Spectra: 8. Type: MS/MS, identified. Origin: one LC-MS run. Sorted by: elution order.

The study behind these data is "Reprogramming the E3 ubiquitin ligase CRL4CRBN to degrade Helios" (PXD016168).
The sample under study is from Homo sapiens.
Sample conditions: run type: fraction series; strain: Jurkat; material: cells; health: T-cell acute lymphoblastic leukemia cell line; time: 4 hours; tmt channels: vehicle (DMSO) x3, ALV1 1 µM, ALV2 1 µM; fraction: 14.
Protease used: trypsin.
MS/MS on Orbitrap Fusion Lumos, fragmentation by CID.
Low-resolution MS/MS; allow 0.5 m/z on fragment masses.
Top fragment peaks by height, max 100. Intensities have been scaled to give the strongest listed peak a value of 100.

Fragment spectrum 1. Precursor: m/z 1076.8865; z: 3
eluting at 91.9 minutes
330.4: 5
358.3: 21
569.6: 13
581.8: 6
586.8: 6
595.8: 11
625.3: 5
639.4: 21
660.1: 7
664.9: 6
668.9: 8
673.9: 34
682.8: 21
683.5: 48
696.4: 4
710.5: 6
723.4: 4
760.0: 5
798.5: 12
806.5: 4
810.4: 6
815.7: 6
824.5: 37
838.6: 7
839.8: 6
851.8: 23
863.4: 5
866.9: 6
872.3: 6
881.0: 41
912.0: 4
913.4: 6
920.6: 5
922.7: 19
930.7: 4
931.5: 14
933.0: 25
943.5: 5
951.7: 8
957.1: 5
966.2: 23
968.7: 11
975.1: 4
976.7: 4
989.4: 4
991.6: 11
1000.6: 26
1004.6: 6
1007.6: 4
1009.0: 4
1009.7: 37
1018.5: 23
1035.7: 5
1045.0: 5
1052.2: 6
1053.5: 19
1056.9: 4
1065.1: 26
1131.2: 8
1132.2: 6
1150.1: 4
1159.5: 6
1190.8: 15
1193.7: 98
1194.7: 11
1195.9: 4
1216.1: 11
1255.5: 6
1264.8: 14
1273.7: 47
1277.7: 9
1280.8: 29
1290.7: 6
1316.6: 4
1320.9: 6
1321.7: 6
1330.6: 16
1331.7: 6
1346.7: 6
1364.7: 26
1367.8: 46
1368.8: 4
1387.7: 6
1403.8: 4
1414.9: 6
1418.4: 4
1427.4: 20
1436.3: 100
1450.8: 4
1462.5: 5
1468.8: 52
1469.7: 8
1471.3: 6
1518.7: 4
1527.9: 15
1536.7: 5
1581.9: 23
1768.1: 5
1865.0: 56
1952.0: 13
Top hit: [TMT6plex]-QPPGTQQSHSSPGEITSSPQGLDNPALLR
Match probability: 0.99
Runners-up: none found
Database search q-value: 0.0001
Protein: Protein DDI1 homolog 2 (DDI2, Q5TDH0)
Peaks accounted for:
  569.6 y5
  683.5 y6 +N
  798.5 y7 +D
  968.7 y9 +GL
  1193.7 y11 +PQ
  1280.8 y12 +S
  1367.8 y13 +S
  1468.8 y14 +T
  1581.9 y15 +I
  1768.1 y17 +GE
  1865.0 y18 +P
  933.0 y18^2+
  1952.0 y19 +S
  976.7 y19^2+
  1387.7 y27^2+
  1436.3 y28^2+ +P
  358.3 b1 +[TMT6plex]-Q
  710.5 b5
  838.6 b6 +Q
  1053.5 b8 +QS
  1190.8 b9 +H
  595.8 b9^2+
  1277.7 b10 +S
  639.4 b10^2+
  1364.7 b11 +S
  682.8 b11^2+
  1518.7 b13 +PG
  760.0 b13^2+
  824.5 b14^2+ +E
  881.0 b15^2+ +I
  931.5 b16^2+ +T
  975.1 b17^2+ +S
  1018.5 b18^2+ +S
  1131.2 b20^2+ +PQ
  1159.5 b21^2+ +G
  1216.1 b22^2+ +L
  1273.7 b23^2+ +D
  1414.9 b26^2+ +NPA
  1471.3 b27^2+ +L
  1527.9 b28^2+ +L
  1450.8 y14-18
  1427.4 y28-18^2+
  1346.7 b11-18
  922.7 b16-18^2+
  966.2 b17-18^2+
  1009.7 b18-18^2+
  1264.8 b23-18^2+
  330.4 a1
  1194.7 y11 M+1
  1368.8 y13 M+1
  1469.7 y14 M+1

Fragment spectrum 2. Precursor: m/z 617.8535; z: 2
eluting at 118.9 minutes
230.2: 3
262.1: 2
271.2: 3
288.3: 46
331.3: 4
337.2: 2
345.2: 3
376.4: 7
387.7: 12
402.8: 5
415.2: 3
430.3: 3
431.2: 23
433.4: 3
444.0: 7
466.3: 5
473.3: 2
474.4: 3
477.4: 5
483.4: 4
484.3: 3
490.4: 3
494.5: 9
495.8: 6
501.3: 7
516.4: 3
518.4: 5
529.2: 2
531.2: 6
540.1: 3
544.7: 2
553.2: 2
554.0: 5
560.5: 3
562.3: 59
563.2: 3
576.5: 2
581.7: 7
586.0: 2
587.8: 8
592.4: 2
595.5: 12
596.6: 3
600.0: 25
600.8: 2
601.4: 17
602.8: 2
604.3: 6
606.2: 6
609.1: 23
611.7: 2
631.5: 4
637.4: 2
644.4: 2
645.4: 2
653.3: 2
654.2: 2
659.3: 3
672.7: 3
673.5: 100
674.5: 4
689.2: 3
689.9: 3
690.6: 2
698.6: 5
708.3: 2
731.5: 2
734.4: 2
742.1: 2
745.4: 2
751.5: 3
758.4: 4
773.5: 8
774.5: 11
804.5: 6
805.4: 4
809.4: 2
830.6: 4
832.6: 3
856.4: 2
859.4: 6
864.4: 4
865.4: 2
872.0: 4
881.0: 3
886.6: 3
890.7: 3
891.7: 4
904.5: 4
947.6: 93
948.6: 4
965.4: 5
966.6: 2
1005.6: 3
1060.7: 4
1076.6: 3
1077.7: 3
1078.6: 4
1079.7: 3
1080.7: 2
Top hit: [TMT6plex]-ISPFASDIR
Match probability: 0.95
Runners-up: none found
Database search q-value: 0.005
Protein: Protein RD3 (RD3, Q7Z3Z2)
Peaks accounted for:
  288.3 y2 +IR
  430.3 b2 +[TMT6plex]-IS
  745.4 b5 +PFA
  832.6 b6 +S
  947.6 b7 +D
  1060.7 b8 +I
  271.2 y2-17
  609.1 p-18^2+
  948.6 b7 M+1

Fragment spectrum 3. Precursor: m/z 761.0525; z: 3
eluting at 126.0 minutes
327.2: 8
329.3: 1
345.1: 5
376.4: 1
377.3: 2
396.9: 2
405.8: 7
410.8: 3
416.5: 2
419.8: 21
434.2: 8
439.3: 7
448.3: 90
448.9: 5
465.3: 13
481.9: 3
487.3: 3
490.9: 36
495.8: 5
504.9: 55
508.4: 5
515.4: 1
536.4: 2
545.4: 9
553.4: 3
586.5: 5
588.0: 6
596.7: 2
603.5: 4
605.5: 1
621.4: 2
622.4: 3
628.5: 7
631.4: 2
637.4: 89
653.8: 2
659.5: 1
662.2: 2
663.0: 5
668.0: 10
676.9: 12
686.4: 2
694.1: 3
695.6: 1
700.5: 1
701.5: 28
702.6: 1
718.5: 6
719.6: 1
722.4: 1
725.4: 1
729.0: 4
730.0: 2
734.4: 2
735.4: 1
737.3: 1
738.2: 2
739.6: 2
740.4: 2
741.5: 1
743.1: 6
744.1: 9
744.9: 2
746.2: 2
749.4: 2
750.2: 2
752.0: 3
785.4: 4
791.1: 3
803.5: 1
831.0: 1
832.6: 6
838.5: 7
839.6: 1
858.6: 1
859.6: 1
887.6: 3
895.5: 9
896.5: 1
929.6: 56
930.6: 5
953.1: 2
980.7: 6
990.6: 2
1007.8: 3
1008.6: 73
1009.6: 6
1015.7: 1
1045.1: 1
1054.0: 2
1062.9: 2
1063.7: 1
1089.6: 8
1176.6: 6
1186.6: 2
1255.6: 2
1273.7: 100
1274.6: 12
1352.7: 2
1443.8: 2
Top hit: [TMT6plex]-WAVDHGIPSC[Carbamidomethyl]PPNIMTTR
Match probability: 0.99
Runners-up: none found
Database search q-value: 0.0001
Protein: Threonine aspartase 1 (TASP1, Q9H6P5)
Peaks accounted for:
  508.4 y4
  832.6 y7 +PNI
  929.6 y8 +P
  465.3 y8^2+
  1089.6 y9 +C[Carbamidomethyl]
  545.4 y9^2+
  1176.6 y10 +S
  1273.7 y11 +P
  637.4 y11^2+
  694.1 y12^2+ +I
  1443.8 y13 +G
  791.1 y14^2+ +H
  487.3 b2 +[TMT6plex]-WA
  586.5 b3 +V
  701.5 b4 +D
  838.5 b5 +H
  419.8 b5^2+
  895.5 b6 +G
  448.3 b6^2+
  1008.6 b7 +I
  504.9 b7^2+
  553.4 b8^2+ +P
  1352.7 b10 +SC[Carbamidomethyl]
  676.9 b10^2+
  887.6 b14^2+
  603.5 y5-18
  718.5 y6-17
  1255.6 y11-18
  628.5 y11-18^2+
  588.0 b9-18^2+
  668.0 b10-18^2+
  980.7 a7
  702.6 b4 M+1
  719.6 y6-17 M+1
  839.6 b5 M+1
  896.5 b6 M+1
  930.6 y8 M+1
  1009.6 b7 M+1
  1274.6 y11 M+1

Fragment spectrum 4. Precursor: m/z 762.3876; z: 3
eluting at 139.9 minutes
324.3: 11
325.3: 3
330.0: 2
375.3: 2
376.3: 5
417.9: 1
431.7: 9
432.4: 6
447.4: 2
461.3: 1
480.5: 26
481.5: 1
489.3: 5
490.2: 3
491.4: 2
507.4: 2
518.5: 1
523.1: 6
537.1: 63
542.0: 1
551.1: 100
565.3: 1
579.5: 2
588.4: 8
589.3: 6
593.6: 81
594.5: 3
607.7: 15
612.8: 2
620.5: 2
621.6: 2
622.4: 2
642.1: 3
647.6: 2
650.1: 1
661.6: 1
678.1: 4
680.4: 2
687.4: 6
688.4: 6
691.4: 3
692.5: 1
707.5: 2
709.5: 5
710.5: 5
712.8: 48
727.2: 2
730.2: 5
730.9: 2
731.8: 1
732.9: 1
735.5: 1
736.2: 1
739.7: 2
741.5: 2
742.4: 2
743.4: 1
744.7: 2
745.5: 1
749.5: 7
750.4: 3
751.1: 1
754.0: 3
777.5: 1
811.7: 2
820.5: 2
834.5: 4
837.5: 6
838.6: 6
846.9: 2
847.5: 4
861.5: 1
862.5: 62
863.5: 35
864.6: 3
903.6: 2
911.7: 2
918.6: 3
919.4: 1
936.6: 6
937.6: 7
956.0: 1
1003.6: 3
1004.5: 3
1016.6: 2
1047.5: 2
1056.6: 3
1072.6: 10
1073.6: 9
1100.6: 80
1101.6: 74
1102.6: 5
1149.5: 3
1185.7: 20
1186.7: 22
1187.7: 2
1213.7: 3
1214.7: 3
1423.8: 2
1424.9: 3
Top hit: [TMT6plex]-C[Carbamidomethyl]AAC[Carbamidomethyl]GLPILPPEGSDETIR
Match probability: 0.99
Runners-up: none found
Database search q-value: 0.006
Protein: LIM domain-containing protein 1 (LIMD1, Q9UGP4)
Peaks accounted for:
  1003.6 y9
  1100.6 y10 +P
  551.1 y10^2+
  1213.7 y11 +L
  607.7 y11^2+
  1423.8 y13 +PI
  712.8 y13^2+
  749.5 b5
  862.5 b6 +L
  431.7 b6^2+
  480.5 b7^2+ +P
  1072.6 b8 +I
  537.1 b8^2+
  1185.7 b9 +L
  593.6 b9^2+
  642.1 b10^2+ +P
  834.5 a6
  750.4 b5 M+1
  863.5 b6 M+1

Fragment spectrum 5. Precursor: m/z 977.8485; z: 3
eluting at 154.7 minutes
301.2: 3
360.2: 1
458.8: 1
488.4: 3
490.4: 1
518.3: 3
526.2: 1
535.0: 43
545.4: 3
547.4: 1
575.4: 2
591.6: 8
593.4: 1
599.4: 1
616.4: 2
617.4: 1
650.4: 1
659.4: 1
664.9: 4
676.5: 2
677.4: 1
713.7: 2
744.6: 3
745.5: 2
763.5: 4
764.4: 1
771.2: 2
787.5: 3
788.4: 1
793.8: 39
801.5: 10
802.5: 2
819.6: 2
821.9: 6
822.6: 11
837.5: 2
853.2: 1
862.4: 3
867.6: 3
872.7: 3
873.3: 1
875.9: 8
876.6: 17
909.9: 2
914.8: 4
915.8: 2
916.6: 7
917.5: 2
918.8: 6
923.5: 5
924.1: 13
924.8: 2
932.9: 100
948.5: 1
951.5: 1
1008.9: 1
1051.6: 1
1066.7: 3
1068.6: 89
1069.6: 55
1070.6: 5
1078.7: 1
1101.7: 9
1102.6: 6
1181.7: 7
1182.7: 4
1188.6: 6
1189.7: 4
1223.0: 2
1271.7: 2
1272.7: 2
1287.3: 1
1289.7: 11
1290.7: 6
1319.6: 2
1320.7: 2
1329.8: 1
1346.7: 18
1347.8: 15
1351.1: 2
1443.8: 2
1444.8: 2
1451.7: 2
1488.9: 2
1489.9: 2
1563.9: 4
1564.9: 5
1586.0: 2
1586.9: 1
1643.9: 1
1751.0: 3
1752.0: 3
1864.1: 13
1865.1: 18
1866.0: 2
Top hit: [TMT6plex]-APFNQEGQSTGPPPLIPGLGQQGAQGR
Match probability: 0.99
Runners-up: none found
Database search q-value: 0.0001
Protein: pre-mRNA 3' end processing protein WDR33 (WDR33, Q9C0J8)
Peaks accounted for:
  488.4 y5
  616.4 y6 +Q
  801.5 y8 +GQ
  1068.6 y11 +PGL
  535.0 y11^2+
  1181.7 y12 +I
  591.6 y12^2+
  1586.0 y16
  793.8 y16^2+
  821.9 y17^2+ +G
  872.7 y18^2+ +T
  301.2 b1 +[TMT6plex]-A
  545.4 b3 +PF
  787.5 b5 +NQ
  916.6 b6 +E
  1101.7 b8 +GQ
  1188.6 b9 +S
  1289.7 b10 +T
  1346.7 b11 +G
  1751.0 b15
  875.9 b15^2+
  1864.1 b16 +I
  932.9 b16^2+
  1271.7 b10-18
  617.4 y6 M+1
  788.4 b5 M+1
  802.5 y8 M+1
  917.5 b6 M+1
  1069.6 y11 M+1
  1102.6 b8 M+1
  1182.7 y12 M+1
  1189.7 b9 M+1
  1290.7 b10 M+1
  1347.8 b11 M+1
  1586.9 y16 M+1
  1752.0 b15 M+1
  1865.1 b16 M+1

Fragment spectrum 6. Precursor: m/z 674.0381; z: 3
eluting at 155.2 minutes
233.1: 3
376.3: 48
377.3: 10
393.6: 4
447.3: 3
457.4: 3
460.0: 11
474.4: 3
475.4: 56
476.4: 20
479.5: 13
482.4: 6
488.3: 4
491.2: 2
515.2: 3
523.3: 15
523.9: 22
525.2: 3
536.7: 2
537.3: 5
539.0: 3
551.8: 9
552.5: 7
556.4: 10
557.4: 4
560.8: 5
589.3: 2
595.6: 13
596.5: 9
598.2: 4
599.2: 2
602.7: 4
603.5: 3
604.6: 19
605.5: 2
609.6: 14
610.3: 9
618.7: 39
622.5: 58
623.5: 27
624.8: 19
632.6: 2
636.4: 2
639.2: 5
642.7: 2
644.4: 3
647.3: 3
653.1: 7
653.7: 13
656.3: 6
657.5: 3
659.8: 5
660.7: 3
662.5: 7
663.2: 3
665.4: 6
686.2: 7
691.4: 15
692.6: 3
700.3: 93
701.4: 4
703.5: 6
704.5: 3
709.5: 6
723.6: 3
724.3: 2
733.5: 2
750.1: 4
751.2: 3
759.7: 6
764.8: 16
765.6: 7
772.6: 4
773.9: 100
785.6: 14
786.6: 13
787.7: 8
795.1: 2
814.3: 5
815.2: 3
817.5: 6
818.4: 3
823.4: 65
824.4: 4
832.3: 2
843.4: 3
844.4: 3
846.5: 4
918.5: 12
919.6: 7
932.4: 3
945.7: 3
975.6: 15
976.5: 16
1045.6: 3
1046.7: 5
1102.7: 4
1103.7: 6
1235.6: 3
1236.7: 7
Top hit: [TMT6plex]-NLVM[Oxidation]NTGPYYFVK[TMT6plex]
Match probability: 0.99
Runners-up: none found
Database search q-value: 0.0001
Protein: Ribonuclease P protein subunit p40 (RPP40, O75818)
Peaks accounted for:
  376.3 y1 +K[TMT6plex]
  475.4 y2 +V
  622.5 y3 +F
  785.6 y4 +Y
  1045.6 y6 +PY
  523.3 y6^2+
  1102.7 y7 +G
  551.8 y7^2+
  556.4 b3 +[TMT6plex]-NLV
  703.5 b4 +M[Oxidation]
  817.5 b5 +N
  918.5 b6 +T
  460.0 b6^2+
  975.6 b7 +G
  1235.6 b9 +PY
  618.7 b9^2+
  700.3 b10^2+ +Y
  823.4 b12^2+ +FV
  479.5 b7-18^2+
  609.6 b9-18^2+
  377.3 y1 M+1
  476.4 y2 M+1
  557.4 b3 M+1
  623.5 y3 M+1
  818.4 b5 M+1
  919.6 b6 M+1

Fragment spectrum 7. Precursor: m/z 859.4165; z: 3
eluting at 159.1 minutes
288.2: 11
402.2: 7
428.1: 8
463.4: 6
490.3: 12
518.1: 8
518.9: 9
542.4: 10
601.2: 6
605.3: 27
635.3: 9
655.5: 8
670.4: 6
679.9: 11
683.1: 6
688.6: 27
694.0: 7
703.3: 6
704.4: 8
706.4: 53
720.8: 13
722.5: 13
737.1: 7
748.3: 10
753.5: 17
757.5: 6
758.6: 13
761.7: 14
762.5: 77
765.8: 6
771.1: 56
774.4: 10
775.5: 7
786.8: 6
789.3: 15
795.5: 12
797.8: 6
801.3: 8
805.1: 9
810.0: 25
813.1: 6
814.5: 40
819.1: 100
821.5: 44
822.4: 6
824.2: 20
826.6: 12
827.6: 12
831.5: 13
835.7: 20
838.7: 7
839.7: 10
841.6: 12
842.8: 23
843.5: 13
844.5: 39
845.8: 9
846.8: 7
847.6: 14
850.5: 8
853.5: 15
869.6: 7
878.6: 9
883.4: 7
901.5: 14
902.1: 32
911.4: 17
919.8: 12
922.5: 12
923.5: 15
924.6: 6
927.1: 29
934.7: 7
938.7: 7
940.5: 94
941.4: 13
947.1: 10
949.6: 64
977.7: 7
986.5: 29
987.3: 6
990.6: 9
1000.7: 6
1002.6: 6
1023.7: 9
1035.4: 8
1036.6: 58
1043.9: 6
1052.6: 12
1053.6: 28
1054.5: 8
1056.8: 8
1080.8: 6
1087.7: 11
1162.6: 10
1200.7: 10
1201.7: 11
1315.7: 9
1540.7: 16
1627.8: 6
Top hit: [TMT6plex]-SSSGSSVQSPQDFLSFTDSDLR
Match probability: 0.99
Runners-up: none found
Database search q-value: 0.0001
Protein: Protein AF-10 (MLLT10, P55197)
Peaks accounted for:
  288.2 y2 +LR
  490.3 y4 +SD
  605.3 y5 +D
  706.4 y6 +T
  853.5 y7 +F
  940.5 y8 +S
  1053.6 y9 +L
  1200.7 y10 +F
  1315.7 y11 +D
  1540.7 y13 +PQ
  771.1 y13^2+
  1627.8 y14 +S
  814.5 y14^2+
  878.6 y15^2+ +Q
  635.3 b5
  821.5 b7 +SV
  949.6 b8 +Q
  1036.6 b9 +S
  762.5 b13^2+
  819.1 b14^2+ +L
  986.5 b17^2+ +SFT
  1087.7 b19^2+ +DS
  1201.7 b21^2+ +DL
  922.5 y8-18
  923.5 y8-17
  869.6 y15-18^2+
  704.4 b6-18
  679.9 b12-18^2+
  753.5 b13-18^2+
  810.0 b14-18^2+
  927.1 b16-18^2+
  977.7 b17-18^2+
  463.4 a3
  722.5 b6 or y12^2+
  822.4 b7 M+1
  924.6 y8-17 M+1
  941.4 y8 M+1
  1054.5 y9 M+1

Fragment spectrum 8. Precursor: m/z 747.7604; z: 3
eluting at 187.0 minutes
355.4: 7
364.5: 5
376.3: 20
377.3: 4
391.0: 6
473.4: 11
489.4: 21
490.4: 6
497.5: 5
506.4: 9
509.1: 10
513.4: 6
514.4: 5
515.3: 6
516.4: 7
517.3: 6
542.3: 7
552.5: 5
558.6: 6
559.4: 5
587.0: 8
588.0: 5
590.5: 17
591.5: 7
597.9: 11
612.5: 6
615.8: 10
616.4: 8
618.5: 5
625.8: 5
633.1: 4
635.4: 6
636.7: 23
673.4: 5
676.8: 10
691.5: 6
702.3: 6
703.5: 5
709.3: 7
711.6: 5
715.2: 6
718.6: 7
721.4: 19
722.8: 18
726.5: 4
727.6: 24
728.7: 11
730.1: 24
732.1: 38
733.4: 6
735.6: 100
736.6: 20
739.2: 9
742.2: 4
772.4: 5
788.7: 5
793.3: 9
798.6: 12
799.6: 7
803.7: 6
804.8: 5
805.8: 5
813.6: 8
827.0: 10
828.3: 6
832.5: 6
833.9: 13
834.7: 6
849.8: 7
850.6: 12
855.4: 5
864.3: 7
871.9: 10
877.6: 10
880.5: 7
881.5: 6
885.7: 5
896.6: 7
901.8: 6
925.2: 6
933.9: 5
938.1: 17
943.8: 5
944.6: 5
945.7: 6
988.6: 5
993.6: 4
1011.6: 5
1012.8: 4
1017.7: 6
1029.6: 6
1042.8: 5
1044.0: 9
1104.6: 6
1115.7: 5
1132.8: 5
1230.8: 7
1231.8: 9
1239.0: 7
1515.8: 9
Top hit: [TMT6plex]-DTLSWLAVDNVAHTIK[TMT6plex]
Match probability: 0.99
Runners-up: none found
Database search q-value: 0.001
Protein: Major histocompatibility complex class I-related protein 1 (MR1, Q95460)
Peaks accounted for:
  376.3 y1 +K[TMT6plex]
  489.4 y2 +I
  590.5 y3 +T
  727.6 y4 +H
  798.6 y5 +A
  1011.6 y7 +NV
  506.4 y7^2+
  832.5 b5
  945.7 b6 +L
  473.4 b6^2+
  509.1 b7^2+ +A
  1115.7 b8 +V
  1230.8 b9 +D
  615.8 b9^2+
  722.8 b11^2+ +NV
  993.6 y7-18
  377.3 y1 M+1
  490.4 y2 M+1
  591.5 y3 M+1
  728.7 y4 M+1
  799.6 y5 M+1